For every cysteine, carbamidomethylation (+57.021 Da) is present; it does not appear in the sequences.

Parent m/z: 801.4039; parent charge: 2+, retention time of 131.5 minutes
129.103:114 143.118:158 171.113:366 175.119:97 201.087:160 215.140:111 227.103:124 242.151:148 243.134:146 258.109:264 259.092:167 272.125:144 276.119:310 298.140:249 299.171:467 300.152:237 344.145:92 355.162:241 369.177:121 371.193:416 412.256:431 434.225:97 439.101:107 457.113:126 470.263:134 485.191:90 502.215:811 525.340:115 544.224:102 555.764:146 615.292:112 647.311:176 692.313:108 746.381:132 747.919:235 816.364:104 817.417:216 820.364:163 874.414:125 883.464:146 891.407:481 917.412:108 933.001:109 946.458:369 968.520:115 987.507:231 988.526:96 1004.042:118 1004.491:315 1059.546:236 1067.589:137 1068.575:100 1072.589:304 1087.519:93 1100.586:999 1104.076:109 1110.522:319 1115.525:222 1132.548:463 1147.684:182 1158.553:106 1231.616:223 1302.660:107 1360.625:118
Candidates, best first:
* VAEAVQLAQEETGEK (near certain)
Chemical formula: C67H112N18O27
Monoisotopic mass: 1600.7944 Da
Mass error: -0.7 ppm
Backbone bonds with an ion: 9 of 14
Order not shown by the fragments: V1-A2, T12-K15
Explained peaks:
129.103 114 y1-H2O
143.118 158 a2
171.113 366 b2
175.119 97 n/a
201.087 160 n/a
215.140 111 n/a
227.103 124 n/a
242.151 148 n/a
243.134 146 n/a
258.109 264 n/a
259.092 167 n/a
272.125 144 internal-AEA
276.119 310 n/a
298.140 249 n/a
299.171 467 internal-AVQ
300.152 237 b3
344.145 92 n/a
355.162 241 n/a
369.177 121 n/a
371.193 416 b4
412.256 431 internal-AVQL
434.225 97 y4
439.101 107 n/a
457.113 126 n/a
470.263 134 b5
485.191 90 n/a
502.215 811 n/a
525.340 115 n/a
544.224 102 n/a
555.764 146 n/a
615.292 112 n/a
647.311 176 n/a
692.313 108 y6
746.381 132 n/a
747.919 235 n/a
816.364 104 n/a
817.417 216 n/a
820.364 163 y7
874.414 125 n/a
883.464 146 n/a
891.407 481 y8
917.412 108 n/a
933.001 109 n/a
946.458 369 n/a
968.520 115 n/a
987.507 231 n/a
988.526 96 n/a
1004.042 118 n/a
1004.491 315 y9
1059.546 236 n/a
1067.589 137 n/a
1068.575 100 n/a
1072.589 304 n/a
1087.519 93 n/a
1100.586 999 n/a
1104.076 109 n/a
1110.522 319 n/a
1115.525 222 y10-NH3
1132.548 463 y10
1147.684 182 n/a
1158.553 106 n/a
1231.616 223 y11
1302.660 107 y12
1360.625 118 n/a

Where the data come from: The proteins had been digested by trypsin. The spectra come from Q Exactive, and fragmentation was by HCD.